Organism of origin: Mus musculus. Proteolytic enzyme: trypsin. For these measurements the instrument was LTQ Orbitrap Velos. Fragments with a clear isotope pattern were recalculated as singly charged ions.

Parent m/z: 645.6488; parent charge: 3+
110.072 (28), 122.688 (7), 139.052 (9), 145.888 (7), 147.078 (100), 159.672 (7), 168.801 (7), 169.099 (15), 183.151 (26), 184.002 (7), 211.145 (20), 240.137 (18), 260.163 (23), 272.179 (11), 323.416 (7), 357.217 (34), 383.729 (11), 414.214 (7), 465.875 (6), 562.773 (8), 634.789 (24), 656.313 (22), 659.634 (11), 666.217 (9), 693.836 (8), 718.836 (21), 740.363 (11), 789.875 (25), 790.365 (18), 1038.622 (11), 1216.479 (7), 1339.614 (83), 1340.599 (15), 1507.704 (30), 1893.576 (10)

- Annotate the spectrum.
  * 147.078 = y1
* 260.163 = y2
* 357.217 = y3
* 414.214 = b3
* 634.789 = b10^2
* 1339.614 = b11
* 718.836 = b12^2
* 1507.704 = b13
* 789.875 = b14^2
* 272.179 = a2
* 169.099 = internal AP
* 183.151 = internal PL-28
* 211.145 = internal PL
* 240.137 = internal APA
* 110.072 = Imm-H

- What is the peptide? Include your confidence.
  WLNVHYHC(pam)SGAPAAPLQ
Confidence in the match: 0.99

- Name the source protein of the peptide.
  Calcium/calmodulin-dependent protein kinase type II subunit gamma (Camk2g, Q923T9), residues 513 to 529.

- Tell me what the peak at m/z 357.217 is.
  The ion y3 gives the peak at m/z 357.217; it corresponds to the last 3 residues (PLQ), charge 1+.

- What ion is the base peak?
  That's y1 at m/z 147.078, in other words the last residue (Q), charge 1+.

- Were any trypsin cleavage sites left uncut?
  There are none.